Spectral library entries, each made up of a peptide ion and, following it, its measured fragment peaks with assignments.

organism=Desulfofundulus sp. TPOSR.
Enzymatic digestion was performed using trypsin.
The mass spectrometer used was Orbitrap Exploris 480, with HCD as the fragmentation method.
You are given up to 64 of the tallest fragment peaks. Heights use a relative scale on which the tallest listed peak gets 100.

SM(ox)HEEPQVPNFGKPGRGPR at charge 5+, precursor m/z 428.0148
101.072 6 imm Q
102.055 13 imm E
110.072 10 imm H
115.087 11
120.081 21 imm F
129.102 32
136.076 15
175.120 8 y1
183.114 6
183.150 6
212.104 14 internal PN
223.108 17
226.120 18 internal PQ
249.161 18
263.163 6
294.167 6
301.617 6
315.615 7 b5^2
315.670 9
320.189 32 y6^2
325.190 10 internal PQV
354.207 7
364.144 9 b6^2
371.718 8
372.654 7
373.209 7
373.459 7
377.463 19
377.716 14
389.214 13
394.889 100 y11^3
396.153 6 internal HEE
412.747 37 y8^2
419.219 8
420.205 7
423.489 7
484.583 6
486.284 39 y9^2
491.271 6
497.272 14
501.180 13 b4
502.954 8 y14^3
504.288 11
509.325 7
513.922 8
525.316 15
534.793 14 y10-17^2
537.758 21
543.302 63 y10^2
548.786 17
566.226 7 b5-64
579.362 41
583.322 11 y11-17^2
591.830 88 y11^2
594.304 7
605.341 13
630.221 24 b5
639.367 8 y6
641.370 9 y12^2
641.867 11 y12^2+i
696.889 9 y13-17^2
705.393 9 y13^2
742.425 21
855.339 9 b7
Match probability: 0.99

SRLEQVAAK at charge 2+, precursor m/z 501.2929
101.071 21 imm Q
104.053 10
110.072 9
129.103 86 y1-18
130.087 40 y1-17
147.113 64 y1
157.134 26
158.093 6
175.120 20
185.130 14
200.141 8 y2-18
218.151 50 y2
227.115 7 b2-17
240.099 7 internal EQ-18
258.110 7 internal EQ
275.209 7
289.189 25 y3
307.667 16 b5^2
315.649 6
343.203 14
357.204 14 b6^2
358.714 25
388.257 6 y4
392.723 8 b7^2
393.233 9
429.152 6
433.548 18
433.881 24
434.214 7
456.243 7
464.755 47
473.313 8
486.271 18 b4
491.739 16
492.218 21
521.763 7
530.275 38
585.794 9
586.781 6
594.796 37
614.327 66 b5
630.293 9
642.307 6
645.361 7 y6
649.817 17
650.315 48
658.826 55
676.824 6
685.403 28 a6
685.832 6
686.394 6
694.342 54
713.397 75 b6
716.418 6
728.526 6
743.374 8
756.438 27 a7
758.445 15 y7
775.430 8
784.436 100 b7
827.479 36 a8
855.472 81 b8
872.500 6
873.479 18
Match probability: 0.99